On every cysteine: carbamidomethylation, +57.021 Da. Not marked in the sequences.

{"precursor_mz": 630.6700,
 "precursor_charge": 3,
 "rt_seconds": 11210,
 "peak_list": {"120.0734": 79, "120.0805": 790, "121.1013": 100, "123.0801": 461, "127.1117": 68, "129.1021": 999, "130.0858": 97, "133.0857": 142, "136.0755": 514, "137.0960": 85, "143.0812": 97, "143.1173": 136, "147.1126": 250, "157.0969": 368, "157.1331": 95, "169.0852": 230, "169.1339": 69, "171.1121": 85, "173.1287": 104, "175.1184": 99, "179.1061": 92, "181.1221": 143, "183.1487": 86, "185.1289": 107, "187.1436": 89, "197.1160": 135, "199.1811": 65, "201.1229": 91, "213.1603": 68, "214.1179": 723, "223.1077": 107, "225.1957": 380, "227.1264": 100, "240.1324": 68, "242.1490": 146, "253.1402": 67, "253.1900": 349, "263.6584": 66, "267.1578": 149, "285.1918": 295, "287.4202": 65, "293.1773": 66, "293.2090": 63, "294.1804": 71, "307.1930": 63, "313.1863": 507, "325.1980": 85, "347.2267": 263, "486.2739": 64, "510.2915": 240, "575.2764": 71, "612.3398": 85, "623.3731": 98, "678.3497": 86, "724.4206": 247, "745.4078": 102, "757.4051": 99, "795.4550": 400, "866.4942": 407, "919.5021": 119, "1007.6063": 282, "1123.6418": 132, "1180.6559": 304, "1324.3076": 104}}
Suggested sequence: (+43.01)-IGVFSYGSGLAATLYSLK (99%)
Chemical formula: C88H136N20O26; Matched intensity: 61%; Cleavages seen: 12 of 17; Order not fixed by the main ion series: F4-Y6, S8-L10, S16-L17
Peak identities:
- Imm-F, 120.08
- a1, 129.10
- y1-NH3, 130.09
- Imm-Y, 136.08
- internal AA, 143.08
- internal GL-CO, 143.12
- y1, 147.11
- b1, 157.10
- internal LA-CO, 157.13
- internal GL, 171.11
- internal SL-CO, 173.13
- internal LA, 185.13
- internal SL, 201.12
- b2, 214.12
- internal GLA, 242.15
- a3, 285.19
- b3, 313.19
- y3, 347.23
- y4, 510.29
- y5, 623.37
- y6, 724.42
- y7, 795.46
- y8, 866.49
- y11, 1123.64
- y12, 1180.66

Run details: Species of origin: Homo sapiens. Experimental condition: run type: fraction series; strain: HEK293; material: cells; dose: 1 mg peptide; fraction: 04. Proteins were proteolysed with trypsin. Peptides were fragmented with HCD.